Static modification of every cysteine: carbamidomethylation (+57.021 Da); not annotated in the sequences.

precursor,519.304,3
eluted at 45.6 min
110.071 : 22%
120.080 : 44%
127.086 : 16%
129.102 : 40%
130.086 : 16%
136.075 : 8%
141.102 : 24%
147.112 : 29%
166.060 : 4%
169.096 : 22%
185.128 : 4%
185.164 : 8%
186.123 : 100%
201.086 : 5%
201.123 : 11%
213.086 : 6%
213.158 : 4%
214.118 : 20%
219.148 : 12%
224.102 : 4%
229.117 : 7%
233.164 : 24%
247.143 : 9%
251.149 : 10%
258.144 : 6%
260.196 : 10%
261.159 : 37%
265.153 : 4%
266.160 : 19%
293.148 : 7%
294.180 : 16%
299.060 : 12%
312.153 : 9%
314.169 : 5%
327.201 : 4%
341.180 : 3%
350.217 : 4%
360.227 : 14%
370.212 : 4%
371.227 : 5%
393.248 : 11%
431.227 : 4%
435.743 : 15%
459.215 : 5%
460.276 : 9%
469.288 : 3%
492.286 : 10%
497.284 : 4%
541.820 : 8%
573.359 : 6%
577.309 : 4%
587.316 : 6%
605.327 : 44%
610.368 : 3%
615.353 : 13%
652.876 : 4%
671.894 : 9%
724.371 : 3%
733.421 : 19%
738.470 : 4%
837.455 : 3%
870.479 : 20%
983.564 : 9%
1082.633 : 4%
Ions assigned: 147.112 -> y1+ +K; 294.180 -> y2+ +F; 393.248 -> y3+ +V; 605.327 -> y5+ +PD; 733.421 -> y6+ +K; 870.479 -> y7+ +H; 435.743 -> y7++; 983.564 -> y8+ +I; 492.286 -> y8++; 1082.633 -> y9+ +V; 541.820 -> y9++; 615.353 -> y10++ +F; 671.894 -> y11++ +L; 214.118 -> b2+ +NV; 327.201 -> b3+ +L; 129.102 -> y1-H2O+; 130.086 -> y1-NH3+; 587.316 -> y5-H2O+; 186.123 -> a2+; 185.164 -> int. VL-CO; 213.086 -> int. PD; 213.158 -> int. VL; 219.148 -> int. FV-CO; 233.164 -> int. LF-CO; 247.143 -> int. FV; 251.149 -> int. IH; 261.159 -> int. LF; 266.160 -> int. HK; 312.153 -> int. PDV; 341.180 -> int. KPD; 350.217 -> int. VIH; 360.227 -> int. VLF; 497.284 -> int. FVIH; 110.071 -> Imm-H; 120.080 -> Imm-F
Potential peptides:
1. NVLFVIHKPDVFK (confident, 99%)
Molecular formula: C76H118N18O17
Bond coverage: 10 of 12
Protein's organism: Phaeodactylum tricornutum
Measured neutral mass: 1554.890 Da

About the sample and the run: The biological material was derived from Phaeodactylum tricornutum. The sample: material: cells. For digestion, trypsin was used. Instrument: Q Exactive Plus.